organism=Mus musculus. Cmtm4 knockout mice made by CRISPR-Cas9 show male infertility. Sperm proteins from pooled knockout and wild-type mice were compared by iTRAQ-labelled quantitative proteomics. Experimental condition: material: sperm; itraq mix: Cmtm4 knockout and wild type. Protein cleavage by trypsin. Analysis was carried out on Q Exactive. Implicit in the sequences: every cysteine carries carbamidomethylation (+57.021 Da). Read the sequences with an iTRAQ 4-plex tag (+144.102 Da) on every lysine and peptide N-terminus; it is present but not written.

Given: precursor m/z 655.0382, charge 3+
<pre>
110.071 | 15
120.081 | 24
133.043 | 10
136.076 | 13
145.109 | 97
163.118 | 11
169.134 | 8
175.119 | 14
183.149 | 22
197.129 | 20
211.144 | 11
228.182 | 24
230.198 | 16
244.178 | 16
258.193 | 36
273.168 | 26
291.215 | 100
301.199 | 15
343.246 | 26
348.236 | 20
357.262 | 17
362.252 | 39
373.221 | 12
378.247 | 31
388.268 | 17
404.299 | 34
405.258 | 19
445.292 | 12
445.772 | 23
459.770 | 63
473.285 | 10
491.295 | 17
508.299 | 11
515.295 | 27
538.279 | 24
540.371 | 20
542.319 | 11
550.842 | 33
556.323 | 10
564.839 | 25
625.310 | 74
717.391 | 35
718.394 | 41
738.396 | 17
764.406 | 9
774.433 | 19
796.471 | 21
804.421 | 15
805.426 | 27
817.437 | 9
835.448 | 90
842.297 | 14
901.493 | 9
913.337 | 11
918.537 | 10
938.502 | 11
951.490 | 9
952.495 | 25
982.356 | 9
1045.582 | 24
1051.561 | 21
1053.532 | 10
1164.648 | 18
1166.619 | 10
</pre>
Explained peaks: 133.043 C(cam) immonium; 145.109 intact tag; 273.168 b1+; 291.215 y1+; 378.247 y2+; 459.770 b5++; 508.299 b6++; 515.295 b3+; 538.279 y3+; 556.323 b7-NH3++; 564.839 b7++; 625.310 y4+; 738.396 y5+; 817.437 y6-H2O+; 835.448 y6+; 918.537 b5+; 1045.582 y8+
Peptide call: QLEMKPLPISCSK - firm
Mods: only the fixed ones
Chemical formula: C78[13C]9H151N20[15N]3O23S2
Theoretical neutral mass: 1962.1008 Da
Protein match: Sperm-associated microtubule inner protein 4 (Spmip4, Q9D5Y0)
Species: Mus musculus
Neutral mass: 1962.093 Da